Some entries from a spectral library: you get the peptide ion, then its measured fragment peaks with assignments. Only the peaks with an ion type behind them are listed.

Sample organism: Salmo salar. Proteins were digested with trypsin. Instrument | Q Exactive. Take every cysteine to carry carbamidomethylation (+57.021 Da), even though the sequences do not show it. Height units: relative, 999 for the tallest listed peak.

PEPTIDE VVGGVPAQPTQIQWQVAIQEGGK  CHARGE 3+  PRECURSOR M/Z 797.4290
159.091 396 W immonium
169.097 149 PA internal
171.149 423 a2
186.123 193 y2-H2O
199.144 248 b2
214.118 329 VGG internal
242.149 144 QI internal
261.155 367 y3
285.191 419 a4
297.156 720 PAQ internal
309.155 240 QPT-H2O internal
313.186 999 b4
327.166 343 QPT internal
372.187 148 y4-H2O
384.260 408 a5
390.197 339 y4
396.224 156 VPAQ internal
412.255 421 b5
440.249 209 PTQI internal
500.246 191 y5-H2O
501.229 361 y5-NH3
518.256 396 y5
568.308 255 PTQIQ internal
623.314 202 PAQPTQ internal
631.339 447 y6
702.376 934 y7
708.402 320 b8
801.444 680 y8
912.479 330 y9-NH3
929.506 301 y9
1034.557 140 b11
1115.584 475 y10
1226.618 137 y11-NH3
1243.636 176 y11
Estimated probability: 99%

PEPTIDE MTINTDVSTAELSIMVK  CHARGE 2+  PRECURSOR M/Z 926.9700
201.123 553 LS internal
215.085 636 b2-H2O
233.095 498 b2
246.181 409 y2
328.169 499 b3-H2O
331.125 153 NTD internal
377.222 390 y3
577.336 306 y5
690.417 131 y6
819.463 155 y7
890.496 535 y8
1078.576 999 y10
1177.654 489 y11
1292.689 358 y12
1393.727 320 y13
1507.778 142 y14
Estimated probability: 99%